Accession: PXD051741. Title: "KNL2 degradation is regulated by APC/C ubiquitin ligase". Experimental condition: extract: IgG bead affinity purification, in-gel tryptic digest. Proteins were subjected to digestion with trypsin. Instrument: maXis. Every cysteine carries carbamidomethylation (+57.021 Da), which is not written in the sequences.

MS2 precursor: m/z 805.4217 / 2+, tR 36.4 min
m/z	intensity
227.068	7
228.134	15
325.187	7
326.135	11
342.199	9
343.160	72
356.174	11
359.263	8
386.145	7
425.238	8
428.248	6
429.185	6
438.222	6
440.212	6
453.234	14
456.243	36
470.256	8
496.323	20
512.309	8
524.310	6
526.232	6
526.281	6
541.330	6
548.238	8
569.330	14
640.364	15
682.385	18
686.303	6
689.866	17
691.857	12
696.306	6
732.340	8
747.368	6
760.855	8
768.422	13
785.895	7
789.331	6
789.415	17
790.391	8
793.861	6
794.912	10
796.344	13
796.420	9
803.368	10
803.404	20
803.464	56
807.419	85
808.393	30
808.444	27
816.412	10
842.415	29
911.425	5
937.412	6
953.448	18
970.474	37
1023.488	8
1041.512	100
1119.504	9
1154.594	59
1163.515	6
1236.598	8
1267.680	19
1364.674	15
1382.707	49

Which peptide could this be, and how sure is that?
{"VQDLLAQCGEHLVK": "99%"}

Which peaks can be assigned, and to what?
228.13 b2, 326.14 b3-17, 342.20 internal DLL, 343.16 b3, 359.26 y3, 428.25 a4, 456.24 b4, 470.26 internal QDLL, 496.32 y4, 541.33 a5, 569.33 b5, 640.36 b6, 682.39 y6, 691.86 y12^2, 747.37 y13-17^2, 768.42 b7, 796.42 parent-18^2, 842.42 y7, 911.43 b8-17, 953.45 y8-17, 970.47 y8, 1041.51 y9, 1154.59 y10, 1267.68 y11, 1382.71 y12